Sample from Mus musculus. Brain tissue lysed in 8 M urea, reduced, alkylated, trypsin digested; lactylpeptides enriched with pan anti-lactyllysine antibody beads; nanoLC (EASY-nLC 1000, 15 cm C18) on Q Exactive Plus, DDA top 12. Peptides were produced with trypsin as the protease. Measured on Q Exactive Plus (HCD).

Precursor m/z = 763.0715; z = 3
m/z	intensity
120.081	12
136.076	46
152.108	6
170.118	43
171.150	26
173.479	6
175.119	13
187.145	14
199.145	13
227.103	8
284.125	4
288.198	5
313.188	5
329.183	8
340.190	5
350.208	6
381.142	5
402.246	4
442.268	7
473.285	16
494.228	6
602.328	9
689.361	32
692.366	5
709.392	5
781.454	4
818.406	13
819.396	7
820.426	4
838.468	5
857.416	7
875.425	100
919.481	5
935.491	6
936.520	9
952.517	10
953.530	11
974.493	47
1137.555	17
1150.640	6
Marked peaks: 136.076 = immonium Y; 171.150 = a2; 175.119 = y1; 199.145 = b2; 227.103 = internal PE; 284.125 = internal GPE; 313.188 = b3; 329.183 = internal NK[+86.0368]; 340.190 = internal PEI; 402.246 = y3; 442.268 = internal LNK[+86.0368]; 473.285 = y4; 602.328 = y5; 689.361 = y6; 692.366 = b7-NH3; 709.392 = b7; 781.454 = internal PEILNK[+86.0368]; 818.406 = y7; 857.416 = y8-H2O; 875.425 = y8; 936.520 = b9; 974.493 = y9; 1137.555 = y10
Likeliest peptide: VVNGPEILNK[+86.0368]YVGESEANIR (prob. 90%)
Chemical formula: C100H163N27O34
Calculated monoisotopic mass: 2286.1856 Da
Precursor mass error: +3.1 ppm
Matched intensity: 72%
Backbone bonds with an ion: 13 of 19
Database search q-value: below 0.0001
Taxon: Mus musculus
Precursor neutral mass: 2286.193 Da
Order not fixed by the main ion series: G4-I7, L8-N9, N18-I19